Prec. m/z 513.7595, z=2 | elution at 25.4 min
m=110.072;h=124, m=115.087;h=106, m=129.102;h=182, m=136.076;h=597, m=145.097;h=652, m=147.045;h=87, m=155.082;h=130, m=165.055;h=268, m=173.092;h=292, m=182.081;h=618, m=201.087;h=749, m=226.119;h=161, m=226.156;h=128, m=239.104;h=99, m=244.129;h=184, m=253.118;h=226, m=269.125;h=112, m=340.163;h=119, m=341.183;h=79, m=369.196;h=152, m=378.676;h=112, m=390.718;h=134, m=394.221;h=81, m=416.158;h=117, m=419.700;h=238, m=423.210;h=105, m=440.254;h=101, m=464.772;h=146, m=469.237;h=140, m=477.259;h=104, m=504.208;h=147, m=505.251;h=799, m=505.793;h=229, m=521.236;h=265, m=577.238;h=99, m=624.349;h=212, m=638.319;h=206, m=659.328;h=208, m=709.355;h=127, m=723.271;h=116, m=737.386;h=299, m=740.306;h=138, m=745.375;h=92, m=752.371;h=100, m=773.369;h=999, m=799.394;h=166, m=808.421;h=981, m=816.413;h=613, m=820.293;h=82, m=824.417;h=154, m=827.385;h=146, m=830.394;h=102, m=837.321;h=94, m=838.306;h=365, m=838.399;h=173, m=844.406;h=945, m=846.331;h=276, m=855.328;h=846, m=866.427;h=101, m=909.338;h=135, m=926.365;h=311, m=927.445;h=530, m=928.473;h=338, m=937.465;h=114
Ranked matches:
- VPKDPEAAEA (almost certain)
Chemical formula: C44H71N11O17
Mass error: +1.5 ppm
Cleavages seen: 6 of 9
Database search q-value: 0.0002
Source protein: Versican core protein (VCAN, P13611)
Protein positions: 1420-1429
Organism: Homo sapiens
Neutral mass: 1025.504 Da
Identified fragments:
201.09  y2-H2O
341.18  internal PKD
369.20  b7++
440.25  b4
469.24  b9++
505.25  precursor-NH3++
638.32  internal PKDPEA
737.39  b7
808.42  b8
830.39  y8
927.45  y9
937.47  b9
Probable second peptide in the scan: TADYHSNGY, 2+, precursor 514.21. Ions: b2 173.09, y1 182.08, y2 239.10, y5 577.24, y6 740.31, y7 855.33, y8 926.37

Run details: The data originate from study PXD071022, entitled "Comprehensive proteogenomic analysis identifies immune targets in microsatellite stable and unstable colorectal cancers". The sample originates from Homo sapiens. Data were acquired on peptides that had not been treated with a protease. Spectra were acquired on Orbitrap Ascend.